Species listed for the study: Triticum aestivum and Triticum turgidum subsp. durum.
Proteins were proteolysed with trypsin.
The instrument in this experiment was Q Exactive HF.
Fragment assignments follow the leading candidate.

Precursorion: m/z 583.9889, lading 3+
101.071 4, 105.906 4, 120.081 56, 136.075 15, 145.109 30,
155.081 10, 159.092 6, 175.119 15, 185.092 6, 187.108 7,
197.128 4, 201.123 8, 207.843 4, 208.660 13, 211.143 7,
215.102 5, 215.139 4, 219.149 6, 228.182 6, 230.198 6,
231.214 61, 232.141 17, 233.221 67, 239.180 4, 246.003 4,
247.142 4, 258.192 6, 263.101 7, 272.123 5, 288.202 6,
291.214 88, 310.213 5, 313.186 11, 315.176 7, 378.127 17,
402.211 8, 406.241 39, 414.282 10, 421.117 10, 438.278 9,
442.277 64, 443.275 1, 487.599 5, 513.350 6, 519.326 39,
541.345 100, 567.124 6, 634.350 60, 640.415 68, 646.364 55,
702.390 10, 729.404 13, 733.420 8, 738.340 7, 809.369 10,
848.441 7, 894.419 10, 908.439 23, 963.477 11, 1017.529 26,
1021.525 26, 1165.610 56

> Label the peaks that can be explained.
120.081 immonium F
145.109 intact tag
187.108 internal-DV-CO
211.143 internal-PI
215.102 internal-DV
219.149 internal-VF-CO
232.141 b1
247.142 internal-VF
263.101 internal-FD
291.214 y1
310.213 internal-PIV
378.127 internal-FDD
406.241 y2
414.282 a3
442.277 b3
513.350 a4
519.326 y3
541.345 b4
634.350 y4
640.415 b5
733.420 y5
848.441 y6
963.477 y7
1017.529 b8

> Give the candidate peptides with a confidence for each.
[iTRAQ4plex]-SPIVVFDDVDIDK[iTRAQ4plex]
Confidence: 99%

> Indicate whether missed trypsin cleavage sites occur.
Count: 0.

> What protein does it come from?
betaine-aldehyde dehydrogenase (TRITD_6Bv1G212670, A0A9R0YVH2, Triticum turgidum), residues 266 to 278; the same sequence is also encoded elsewhere (other genes: 5).

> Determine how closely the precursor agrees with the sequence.
The calculated value is m/z 583.9886, and the resulting error is +0.5 ppm.

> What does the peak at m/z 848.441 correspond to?
The signal at m/z 848.441 corresponds to y6, namely the last 6 residues (DVDIDK), charge 1+.